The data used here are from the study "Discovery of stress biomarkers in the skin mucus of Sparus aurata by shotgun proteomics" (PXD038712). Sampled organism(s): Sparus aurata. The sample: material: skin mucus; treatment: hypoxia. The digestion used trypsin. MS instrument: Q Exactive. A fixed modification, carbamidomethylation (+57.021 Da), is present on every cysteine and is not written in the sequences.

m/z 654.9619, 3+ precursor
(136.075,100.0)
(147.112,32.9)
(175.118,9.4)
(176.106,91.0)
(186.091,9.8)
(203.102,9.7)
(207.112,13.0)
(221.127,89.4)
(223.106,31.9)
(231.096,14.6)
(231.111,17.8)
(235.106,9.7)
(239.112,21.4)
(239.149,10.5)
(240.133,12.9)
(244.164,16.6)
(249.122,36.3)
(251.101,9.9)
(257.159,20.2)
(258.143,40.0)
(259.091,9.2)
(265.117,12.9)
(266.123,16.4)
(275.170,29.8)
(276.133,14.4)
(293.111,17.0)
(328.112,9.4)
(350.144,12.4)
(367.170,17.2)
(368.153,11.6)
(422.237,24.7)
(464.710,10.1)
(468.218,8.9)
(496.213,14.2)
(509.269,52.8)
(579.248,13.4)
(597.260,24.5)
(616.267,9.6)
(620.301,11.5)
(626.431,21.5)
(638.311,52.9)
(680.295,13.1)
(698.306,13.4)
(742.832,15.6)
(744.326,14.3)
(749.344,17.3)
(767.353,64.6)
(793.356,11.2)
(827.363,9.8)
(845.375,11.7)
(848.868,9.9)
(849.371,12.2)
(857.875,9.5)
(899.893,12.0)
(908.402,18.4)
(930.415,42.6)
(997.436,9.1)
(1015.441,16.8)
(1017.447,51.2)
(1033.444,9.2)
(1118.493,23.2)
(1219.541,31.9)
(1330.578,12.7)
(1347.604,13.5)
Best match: FTETHQTTSYEESFQK
Reliability: almost certain, 99%
Molecular formula: C86H123N21O32
Precursor mass error: -0.2 ppm
Matched intensity: 81%
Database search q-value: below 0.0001
Protein match: Uncharacterized LOC115591284 (LOC115591284, A0A671UTC1)
Protein's organism: Sparus aurata
Order not shown by the fragments: none
Peaks accounted for: 136.075: imm. Y, 147.112: y1+, 203.102: TT internal, 207.112: SF-CO internal, 221.127: a2+, 223.106: SY-CO internal, 231.096: TE internal, 231.111: b2-H2O+, 235.106: SF internal, 239.112: TH internal, 249.122: b2+, 251.101: SY internal, 257.159: y2-H2O+, 258.143: y2-NH3+, 259.091: EE internal, 265.117: YE-CO internal, 266.123: HQ internal, 275.170: y2+, 276.133: FQ internal, 293.111: YE internal, 350.144: ETH-H2O internal, 367.170: THQ internal, 368.153: ETH internal, 422.237: y3+, 464.710: b8-H2O++, 468.218: THQT internal, 496.213: ETHQ internal, 509.269: y4+, 616.267: b5+, 620.301: y5-H2O+, 638.311: y5+, 742.832: y12++, 744.326: b6+, 749.344: y6-H2O+, 767.353: y6+, 793.356: y13++, 827.363: b7-H2O+, 845.375: b7+, 848.868: y14-H2O++, 849.371: y14-NH3++, 857.875: y14++, 908.402: y15++, 930.415: y7+, 1015.441: b9-H2O+, 1017.447: y8+, 1033.444: b9+, 1118.493: y9+, 1219.541: y10+, 1330.578: y11-NH3+, 1347.604: y11+